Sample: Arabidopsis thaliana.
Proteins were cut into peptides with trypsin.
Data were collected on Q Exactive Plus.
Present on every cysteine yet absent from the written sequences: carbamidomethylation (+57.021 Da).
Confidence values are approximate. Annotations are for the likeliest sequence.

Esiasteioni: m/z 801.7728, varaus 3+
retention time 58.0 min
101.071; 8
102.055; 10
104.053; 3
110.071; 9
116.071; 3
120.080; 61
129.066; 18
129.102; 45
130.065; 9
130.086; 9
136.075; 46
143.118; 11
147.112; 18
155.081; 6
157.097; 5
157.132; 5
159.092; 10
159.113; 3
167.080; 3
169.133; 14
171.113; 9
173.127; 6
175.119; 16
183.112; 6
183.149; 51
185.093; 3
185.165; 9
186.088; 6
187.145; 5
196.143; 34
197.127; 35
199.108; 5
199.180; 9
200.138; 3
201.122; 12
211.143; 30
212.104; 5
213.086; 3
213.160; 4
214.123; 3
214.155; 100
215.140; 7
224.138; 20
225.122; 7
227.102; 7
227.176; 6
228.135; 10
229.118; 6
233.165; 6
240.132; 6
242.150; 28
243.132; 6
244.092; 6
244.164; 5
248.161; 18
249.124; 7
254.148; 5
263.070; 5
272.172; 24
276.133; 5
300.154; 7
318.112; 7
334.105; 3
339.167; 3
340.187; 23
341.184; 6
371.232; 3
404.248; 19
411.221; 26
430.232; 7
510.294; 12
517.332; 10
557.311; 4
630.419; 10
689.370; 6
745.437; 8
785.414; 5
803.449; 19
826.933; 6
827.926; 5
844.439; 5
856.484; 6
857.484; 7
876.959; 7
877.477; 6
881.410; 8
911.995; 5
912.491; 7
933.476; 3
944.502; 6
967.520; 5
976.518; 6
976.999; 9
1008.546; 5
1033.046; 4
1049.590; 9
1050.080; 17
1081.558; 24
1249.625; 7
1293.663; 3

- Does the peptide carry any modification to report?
  Yes, the peptide is modified: oxidation on M13.

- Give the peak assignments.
  147.112 = y1 +K, 248.161 = y2 +T, 404.248 = y4 +GV, 517.332 = y5 +I, 630.419 = y6 +I, 745.437 = y7 +D, 1249.625 = y11, 689.370 = y12++ +K, 826.933 = y14++ +FQ, 911.995 = y16++ +AV, 976.518 = y17++ +E, 1033.046 = y18++ +I, 1081.558 = y19++ +P, 242.150 = b2 +QI, 129.102 = y1-H2O, 130.086 = y1-NH3, 116.071 = y2-NH3++, 944.502 = y17-CH4SO++, 224.138 = b2-H2O, 225.122 = b2-NH3, 1008.546 = b9-H2O, 101.071 = a1, 214.155 = a2, 300.154 = int. EAV, 340.187 = int. PIE, 411.221 = int. PIEA, 510.294 = int. PIEAV, 102.055 = imm. E, 104.053 = imm. M, 120.080 = imm. F, 912.491 = y16++ 13C

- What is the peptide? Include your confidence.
  QIPIEAVFQKDEM[Oxidation]IDIIGVTK
Posterior probability: 0.99

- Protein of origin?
  Large ribosomal subunit protein uL3z (ARP1, P17094), residues 205 to 225; it is shared, with other genes numbering 3.

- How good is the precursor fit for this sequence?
  Computed m/z 801.7662, giving +8.3 ppm error.

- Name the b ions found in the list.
  b2.